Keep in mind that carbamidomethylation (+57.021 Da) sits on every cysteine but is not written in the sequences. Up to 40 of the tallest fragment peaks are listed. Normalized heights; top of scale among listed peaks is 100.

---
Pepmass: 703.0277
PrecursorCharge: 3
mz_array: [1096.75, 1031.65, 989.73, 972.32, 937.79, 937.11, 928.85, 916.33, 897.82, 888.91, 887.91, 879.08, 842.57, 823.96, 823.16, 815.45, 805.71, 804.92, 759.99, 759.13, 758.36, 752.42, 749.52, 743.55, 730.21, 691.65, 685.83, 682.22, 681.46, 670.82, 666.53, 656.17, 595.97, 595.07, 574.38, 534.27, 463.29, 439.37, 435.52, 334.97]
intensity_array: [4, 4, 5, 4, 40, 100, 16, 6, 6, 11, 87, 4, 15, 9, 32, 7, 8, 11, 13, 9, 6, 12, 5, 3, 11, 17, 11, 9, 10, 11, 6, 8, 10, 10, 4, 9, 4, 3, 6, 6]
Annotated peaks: 937.11 y18++ | 887.91 y17++ | 823.16 y16++ or b16++ | 730.21 y14++ | 534.27 y5 | 758.36 y15++ | 749.52 y15-H2O++ | 1031.65 y10
Potential peptides:
1. SM[+15.9949]VEEGTGLRLLEAAAQSTK (0.99)
PTMs: oxidation on M2; Elemental formula: C87H151N25O33S; Monoisotopic mass: 2106.0627 Da; Precursor error: -0.7 ppm; Share of listed intensity explained: 46%; Backbone bonds with an ion: 6 of 19; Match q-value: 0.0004; Source protein: Plectin (PLEC, Q15149); Location: 4590-4609; Stretches of unproven order: S1-M2, T7-R10, L11-A15, A16-K20

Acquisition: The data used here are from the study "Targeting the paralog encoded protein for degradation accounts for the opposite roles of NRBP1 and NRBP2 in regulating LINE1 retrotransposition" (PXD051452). The material is from Homo sapiens. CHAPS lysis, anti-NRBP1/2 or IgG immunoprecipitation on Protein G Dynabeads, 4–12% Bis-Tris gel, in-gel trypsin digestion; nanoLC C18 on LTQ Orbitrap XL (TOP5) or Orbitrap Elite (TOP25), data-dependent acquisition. Experimental condition: strain: MCF-7; material: cells; extract: immunoprecipitate, in-gel trypsin digest. Digest: trypsin. MS2 resolution: low (0.5 m/z tolerance).